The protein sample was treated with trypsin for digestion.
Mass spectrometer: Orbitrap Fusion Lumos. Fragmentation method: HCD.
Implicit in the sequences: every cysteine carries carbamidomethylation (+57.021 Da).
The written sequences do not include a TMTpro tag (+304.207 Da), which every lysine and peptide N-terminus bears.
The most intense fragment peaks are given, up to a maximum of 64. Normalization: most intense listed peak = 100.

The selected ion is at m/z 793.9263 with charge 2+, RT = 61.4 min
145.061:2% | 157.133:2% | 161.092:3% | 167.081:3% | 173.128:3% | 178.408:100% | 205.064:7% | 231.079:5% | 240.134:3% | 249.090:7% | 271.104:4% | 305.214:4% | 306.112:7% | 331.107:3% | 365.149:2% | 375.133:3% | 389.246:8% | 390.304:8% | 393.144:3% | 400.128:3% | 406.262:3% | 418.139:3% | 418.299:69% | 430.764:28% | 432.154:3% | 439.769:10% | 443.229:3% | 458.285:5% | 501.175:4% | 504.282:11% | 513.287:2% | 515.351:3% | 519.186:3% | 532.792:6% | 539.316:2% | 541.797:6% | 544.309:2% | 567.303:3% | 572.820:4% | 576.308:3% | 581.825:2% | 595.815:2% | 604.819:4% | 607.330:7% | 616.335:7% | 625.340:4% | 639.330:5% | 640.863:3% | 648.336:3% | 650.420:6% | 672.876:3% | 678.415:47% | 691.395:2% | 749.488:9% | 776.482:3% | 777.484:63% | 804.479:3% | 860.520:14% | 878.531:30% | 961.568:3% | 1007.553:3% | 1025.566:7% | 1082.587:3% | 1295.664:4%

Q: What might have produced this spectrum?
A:
1. LPYVTM[+15.9949]GSGSLAA (confidence 99%)

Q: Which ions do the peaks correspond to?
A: 161.092 (y2) | 418.299 (b1) | 515.351 (b2) | 678.415 (b3) | 777.484 (b4) | 878.531 (b5) | 1025.566 (b6) | 1082.587 (b7) | 860.520 (b5-H2O) | 961.568 (b6-CH4SO) | 1007.553 (b6-H2O) | 1295.664 (b10-H2O) | 390.304 (a1) | 650.420 (a3) | 749.488 (a4) | 145.061 (internal GS) | 205.064 (internal M[+15.9949]G) | 231.079 (internal TM[+15.9949]-H2O) | 249.090 (internal TM[+15.9949]) | 306.112 (internal TM[+15.9949]G) | 393.144 (internal TM[+15.9949]GS) | 305.214 (tag ion)

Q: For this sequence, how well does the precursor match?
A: The calculated m/z equals 793.9246; accordingly, the error equals +2.1 ppm.

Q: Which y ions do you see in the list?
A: y2.

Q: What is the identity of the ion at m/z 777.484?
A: The identity of the m/z 777.484 peak is b4: the first 4 residues (LPYV), charge 1+.